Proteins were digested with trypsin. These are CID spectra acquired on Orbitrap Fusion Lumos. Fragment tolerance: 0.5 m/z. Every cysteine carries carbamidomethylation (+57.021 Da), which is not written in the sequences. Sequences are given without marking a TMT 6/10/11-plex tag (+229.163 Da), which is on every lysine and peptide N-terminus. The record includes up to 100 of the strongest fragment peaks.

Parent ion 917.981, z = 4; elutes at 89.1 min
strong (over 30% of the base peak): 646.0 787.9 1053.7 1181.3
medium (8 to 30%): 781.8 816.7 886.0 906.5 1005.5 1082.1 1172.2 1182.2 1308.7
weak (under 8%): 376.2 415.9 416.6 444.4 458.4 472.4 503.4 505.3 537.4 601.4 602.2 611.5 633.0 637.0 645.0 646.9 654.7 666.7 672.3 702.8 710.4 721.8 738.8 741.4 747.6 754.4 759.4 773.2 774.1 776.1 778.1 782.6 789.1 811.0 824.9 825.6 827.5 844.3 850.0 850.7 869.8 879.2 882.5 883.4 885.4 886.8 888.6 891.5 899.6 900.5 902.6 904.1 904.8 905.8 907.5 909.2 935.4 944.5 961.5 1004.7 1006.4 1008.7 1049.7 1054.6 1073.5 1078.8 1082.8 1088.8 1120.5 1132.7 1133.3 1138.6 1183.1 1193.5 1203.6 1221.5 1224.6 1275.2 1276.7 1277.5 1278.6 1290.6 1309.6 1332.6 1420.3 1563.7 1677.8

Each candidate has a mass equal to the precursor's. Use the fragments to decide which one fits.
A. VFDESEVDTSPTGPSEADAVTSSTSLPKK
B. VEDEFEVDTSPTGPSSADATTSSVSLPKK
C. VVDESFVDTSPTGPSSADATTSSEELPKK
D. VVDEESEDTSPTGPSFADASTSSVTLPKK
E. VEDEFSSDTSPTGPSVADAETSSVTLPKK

Option C.

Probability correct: 99%
Matched peaks: 415.9 y3++, 472.4 y4++, 645.0 y7++, 646.0 b10-H2O++, 741.4 b5-H2O+, 759.4 b5+, 781.8 y19-H2O+++, 787.9 y19+++, 816.7 y20+++, 882.5 y12++, 888.6 b6-H2O+, 906.5 b6+, 907.5 b6+ 13C, 961.5 y14++, 1005.5 b7+, 1006.4 b7+ 13C, 1053.7 y16++, 1082.1 y17++, 1120.5 b8+, 1132.7 y18++, 1172.2 y19-H2O++, 1181.3 y19++, 1221.5 b9+, 1224.6 y20++, 1275.2 y21++, 1308.7 b10+, 1309.6 b10+ 13C, 1420.3 b26++